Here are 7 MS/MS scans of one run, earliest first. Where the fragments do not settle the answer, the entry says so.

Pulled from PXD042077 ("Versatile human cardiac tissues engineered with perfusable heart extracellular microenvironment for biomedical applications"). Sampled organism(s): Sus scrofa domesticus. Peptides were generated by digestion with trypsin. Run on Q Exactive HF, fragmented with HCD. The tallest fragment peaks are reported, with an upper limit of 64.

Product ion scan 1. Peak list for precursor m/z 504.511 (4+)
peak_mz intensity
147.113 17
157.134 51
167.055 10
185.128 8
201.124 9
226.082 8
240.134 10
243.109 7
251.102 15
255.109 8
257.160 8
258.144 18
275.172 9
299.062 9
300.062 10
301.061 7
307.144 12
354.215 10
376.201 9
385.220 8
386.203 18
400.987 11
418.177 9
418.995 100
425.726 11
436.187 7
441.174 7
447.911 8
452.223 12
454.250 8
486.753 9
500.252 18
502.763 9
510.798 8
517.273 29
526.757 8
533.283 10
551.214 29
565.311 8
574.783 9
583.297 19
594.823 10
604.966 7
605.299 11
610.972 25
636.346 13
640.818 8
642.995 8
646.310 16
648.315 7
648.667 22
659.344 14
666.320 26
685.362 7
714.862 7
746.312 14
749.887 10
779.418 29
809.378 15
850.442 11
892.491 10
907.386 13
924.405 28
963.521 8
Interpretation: [Carbamidomethyl]-ALEHKVDLKDYENQQK
Confidence: 0.45
Next best: ALEH[Carbamidomethyl]KVDLKDYENQQK (confidence 0.25)
Peak identities, taking the likeliest candidate: 147.11 = y1, 257.16 = y2-H2O, 258.14 = y2-NH3, 275.17 = y2, 385.22 = y3-H2O, 386.20 = y3-NH3, 425.73 = b7(2+), 500.25 = b12(3+), 517.27 = y4, 526.76 = y8(2+), 574.78 = y9-NH3(2+), 583.30 = y9(2+), 594.82 = b10-H2O(2+), 636.35 = b5, 640.82 = y10(2+), 646.31 = y5, 685.36 = b11(2+), 749.89 = b12(2+), 809.38 = y6, 850.44 = b7, 907.39 = y7-NH3, 924.41 = y7, 963.52 = b8

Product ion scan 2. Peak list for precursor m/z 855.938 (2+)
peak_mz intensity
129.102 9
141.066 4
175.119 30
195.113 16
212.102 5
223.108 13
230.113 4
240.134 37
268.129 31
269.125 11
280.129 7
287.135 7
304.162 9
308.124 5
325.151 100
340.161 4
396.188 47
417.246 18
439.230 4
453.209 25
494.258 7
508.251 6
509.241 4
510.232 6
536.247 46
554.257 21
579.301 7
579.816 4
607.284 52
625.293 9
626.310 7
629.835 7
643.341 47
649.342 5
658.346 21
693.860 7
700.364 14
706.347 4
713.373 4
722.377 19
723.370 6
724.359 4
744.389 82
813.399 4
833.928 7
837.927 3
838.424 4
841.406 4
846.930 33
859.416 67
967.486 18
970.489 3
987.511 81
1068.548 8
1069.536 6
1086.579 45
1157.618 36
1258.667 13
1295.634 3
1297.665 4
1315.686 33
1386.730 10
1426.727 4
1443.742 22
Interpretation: not identified

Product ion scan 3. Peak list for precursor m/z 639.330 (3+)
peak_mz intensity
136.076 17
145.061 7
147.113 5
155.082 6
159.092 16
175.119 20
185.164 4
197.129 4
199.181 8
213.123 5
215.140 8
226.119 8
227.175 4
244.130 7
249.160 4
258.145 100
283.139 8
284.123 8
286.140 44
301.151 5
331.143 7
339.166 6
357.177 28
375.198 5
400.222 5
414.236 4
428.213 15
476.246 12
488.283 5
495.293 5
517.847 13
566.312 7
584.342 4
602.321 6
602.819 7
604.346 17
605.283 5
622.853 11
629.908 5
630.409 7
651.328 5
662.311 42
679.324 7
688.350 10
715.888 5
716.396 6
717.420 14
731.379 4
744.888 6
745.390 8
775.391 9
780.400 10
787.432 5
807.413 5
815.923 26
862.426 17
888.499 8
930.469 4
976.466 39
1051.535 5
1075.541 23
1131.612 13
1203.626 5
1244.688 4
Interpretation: [Carbamidomethyl]-DLAALGDKVNSLGETAER
Confidence: 0.70
Next best: none in contention
Peak identities: 145.06 = a1, 175.12 = y1, 244.13 = int(DK), 258.15 = a2, 286.14 = b2, 301.15 = int(GDK), 339.17 = b3-H2O, 357.18 = b3, 375.20 = y3, 400.22 = a4, 414.24 = int(LGDK), 428.21 = b4, 476.25 = y4, 602.32 = y11(2+), 602.82 = y11(2+) 13C, 605.28 = y5, 651.33 = y12-NH3(2+), 662.31 = y6, 688.35 = y13(2+), 744.89 = y14(2+), 745.39 = y14(2+) 13C, 775.39 = y7, 780.40 = y15(2+), 807.41 = y16-NH3(2+), 815.92 = y16(2+), 862.43 = y8, 976.47 = y9, 1075.54 = y10, 1203.63 = y11

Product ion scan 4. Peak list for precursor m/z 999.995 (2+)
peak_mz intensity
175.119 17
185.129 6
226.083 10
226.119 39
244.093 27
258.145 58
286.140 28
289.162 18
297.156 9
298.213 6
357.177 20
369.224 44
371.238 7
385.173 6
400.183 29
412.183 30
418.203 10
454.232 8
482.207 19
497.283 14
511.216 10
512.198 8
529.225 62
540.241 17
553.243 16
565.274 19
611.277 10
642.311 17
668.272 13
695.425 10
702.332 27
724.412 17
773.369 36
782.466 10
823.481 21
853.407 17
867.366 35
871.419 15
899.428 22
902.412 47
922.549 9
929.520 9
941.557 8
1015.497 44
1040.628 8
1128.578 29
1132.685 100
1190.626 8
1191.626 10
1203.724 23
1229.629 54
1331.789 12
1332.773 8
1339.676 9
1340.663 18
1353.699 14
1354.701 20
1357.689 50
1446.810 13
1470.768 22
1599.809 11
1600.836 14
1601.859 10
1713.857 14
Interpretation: [Carbamidomethyl]-DLNELQTLIEAHFENR
Confidence: 0.35
Next best: none in contention
Peak identities: 175.12 = y1, 226.08 = int(NE-H2O), 244.09 = int(NE), 258.15 = a2, 286.14 = b2, 289.16 = y2, 357.18 = int(LNE), 400.18 = b3, 418.20 = y3, 511.22 = b4-H2O, 512.20 = b4-NH3, 529.23 = b4, 565.27 = y4, 642.31 = b5, 702.33 = y5, 773.37 = y6, 853.41 = b7-H2O, 871.42 = b7, 902.41 = y7, 1015.50 = y8, 1128.58 = y9, 1229.63 = y10, 1339.68 = y11-H2O, 1340.66 = y11-NH3, 1357.69 = y11, 1470.77 = y12, 1599.81 = y13, 1713.86 = y14

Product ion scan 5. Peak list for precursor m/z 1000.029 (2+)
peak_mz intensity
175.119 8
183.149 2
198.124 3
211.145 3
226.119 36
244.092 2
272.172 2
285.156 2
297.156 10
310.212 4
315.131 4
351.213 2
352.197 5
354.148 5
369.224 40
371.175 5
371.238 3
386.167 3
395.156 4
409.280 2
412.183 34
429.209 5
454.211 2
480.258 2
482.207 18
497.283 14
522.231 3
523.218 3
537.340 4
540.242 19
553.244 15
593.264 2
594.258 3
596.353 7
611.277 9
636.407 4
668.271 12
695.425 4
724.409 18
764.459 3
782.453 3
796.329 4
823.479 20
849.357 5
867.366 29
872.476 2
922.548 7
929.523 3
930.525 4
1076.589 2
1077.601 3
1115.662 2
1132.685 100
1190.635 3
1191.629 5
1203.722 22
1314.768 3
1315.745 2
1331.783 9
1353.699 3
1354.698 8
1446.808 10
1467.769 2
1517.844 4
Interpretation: C[Pyro-carbamidomethyl]LPQADQAPLVVQVQPPR
Confidence: 0.70
Next best: none in contention
Peak identities: 175.12 = y1, 183.15 = int(LP-CO), 198.12 = int(PQ-CO), 211.15 = int(LP), 226.12 = int(PQ), 244.09 = int(DQ), 272.17 = y2, 297.16 = int(PQA), 310.21 = int(PLV), 315.13 = int(QAD), 351.21 = y3-H2O, 352.20 = y3-NH3, 354.15 = b3, 369.22 = y3, 386.17 = int(ADQA), 409.28 = int(PLVV), 412.18 = int(PQAD), 454.21 = a4, 480.26 = y4-NH3, 482.21 = b4, 497.28 = y4, 537.34 = int(PLVVQ), 540.24 = int(PQADQ), 553.24 = b5, 596.35 = y5, 611.28 = int(PQADQA), 636.41 = int(PLVVQV), 668.27 = b6, 724.41 = y6, 796.33 = b7, 823.48 = y7, 849.36 = b8-H2O, 867.37 = b8, 922.55 = y8, 1115.66 = y10-NH3, 1132.69 = y10, 1203.72 = y11, 1331.78 = y12, 1446.81 = y13, 1517.84 = y14

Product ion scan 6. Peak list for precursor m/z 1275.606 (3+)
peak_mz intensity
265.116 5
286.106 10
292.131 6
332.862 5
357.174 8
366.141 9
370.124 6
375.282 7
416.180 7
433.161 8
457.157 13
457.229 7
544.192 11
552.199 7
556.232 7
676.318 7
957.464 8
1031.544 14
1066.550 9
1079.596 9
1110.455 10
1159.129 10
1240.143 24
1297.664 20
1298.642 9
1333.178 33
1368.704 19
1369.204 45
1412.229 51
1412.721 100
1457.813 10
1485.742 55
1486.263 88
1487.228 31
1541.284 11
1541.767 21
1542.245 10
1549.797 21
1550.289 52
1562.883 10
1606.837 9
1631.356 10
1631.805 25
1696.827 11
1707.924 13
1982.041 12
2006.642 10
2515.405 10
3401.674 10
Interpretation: SSEEEYQ[Deamidated]FSAADYALAAALALTASSETSWEAQLRR selected as M+1
Confidence: 0.90
Next best: none in contention
Peak identities: 286.11 = b3-H2O, 433.16 = b4, 544.19 = b5-H2O, 1066.55 = y20(2+), 1240.14 = y23(2+), 1297.66 = y24(2+), 1333.18 = y25(2+), 1368.70 = y26(2+), 1369.20 = y26(2+) 13C, 1412.23 = y27(2+), 1412.72 = y27(2+) 13C, 1485.74 = y28(2+), 1541.28 = y29-H2O(2+), 1541.77 = y29-NH3(2+), 1550.29 = y29(2+), 1631.81 = y30(2+)

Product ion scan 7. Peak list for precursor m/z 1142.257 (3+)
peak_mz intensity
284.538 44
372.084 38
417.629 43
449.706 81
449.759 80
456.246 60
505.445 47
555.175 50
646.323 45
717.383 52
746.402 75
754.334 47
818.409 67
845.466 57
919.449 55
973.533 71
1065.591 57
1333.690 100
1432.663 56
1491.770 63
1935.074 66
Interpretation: YGIQEQVTISGAAGAAASVSASAAFAAGAVATGAAEVK selected as M+1
Confidence: 0.60
Next best: none in contention
Peak identities: 449.76 = y10-H2O(2+), 746.40 = y8, 818.41 = b7, 845.47 = y9, 919.45 = b8, 973.53 = y11, 1333.69 = y15, 1491.77 = y17